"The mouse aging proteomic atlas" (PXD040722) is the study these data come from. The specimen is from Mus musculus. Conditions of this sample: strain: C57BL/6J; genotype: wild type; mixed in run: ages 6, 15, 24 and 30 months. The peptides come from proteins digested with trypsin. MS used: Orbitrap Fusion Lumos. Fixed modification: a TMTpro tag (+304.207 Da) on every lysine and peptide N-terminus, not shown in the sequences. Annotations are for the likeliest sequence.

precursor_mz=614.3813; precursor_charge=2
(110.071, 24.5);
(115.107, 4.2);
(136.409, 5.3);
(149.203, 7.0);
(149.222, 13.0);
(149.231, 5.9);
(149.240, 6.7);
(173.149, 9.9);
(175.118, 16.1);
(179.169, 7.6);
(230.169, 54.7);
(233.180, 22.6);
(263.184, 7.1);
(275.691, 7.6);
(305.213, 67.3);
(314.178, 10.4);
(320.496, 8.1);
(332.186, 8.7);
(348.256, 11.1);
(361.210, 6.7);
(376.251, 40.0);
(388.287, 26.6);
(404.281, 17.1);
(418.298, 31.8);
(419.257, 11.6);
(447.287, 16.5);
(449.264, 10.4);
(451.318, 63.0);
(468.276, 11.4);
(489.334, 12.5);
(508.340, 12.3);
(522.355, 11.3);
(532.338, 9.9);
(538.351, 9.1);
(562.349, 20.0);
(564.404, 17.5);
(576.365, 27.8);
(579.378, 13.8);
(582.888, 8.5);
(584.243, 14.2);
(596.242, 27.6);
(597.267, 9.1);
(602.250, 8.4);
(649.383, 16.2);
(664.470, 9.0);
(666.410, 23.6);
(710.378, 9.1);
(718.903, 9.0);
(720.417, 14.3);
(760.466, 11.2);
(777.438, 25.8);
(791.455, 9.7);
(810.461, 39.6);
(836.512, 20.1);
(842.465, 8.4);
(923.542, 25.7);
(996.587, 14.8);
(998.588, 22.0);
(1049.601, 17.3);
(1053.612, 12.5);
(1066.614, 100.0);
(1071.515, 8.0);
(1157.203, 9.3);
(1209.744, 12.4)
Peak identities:
451.318 → y1
508.340 → y2
579.378 → y3
666.410 → y4
836.512 → y6
449.264 → b2
562.349 → b3
649.383 → b4
720.417 → b5
777.438 → b6
305.213 → tag ion
Best hit: SGLSAGK
Conf.: 95%
Modifications: only the fixed ones | Chemical formula: C41[13C]14H96N10[15N]4O16 | Monoisotopic mass: 1226.7480 Da | Source protein: Methyl-CpG-binding domain protein 2 (Mbd2, Q9Z2E1) | Protein positions: 171-177 | Organism: Mus musculus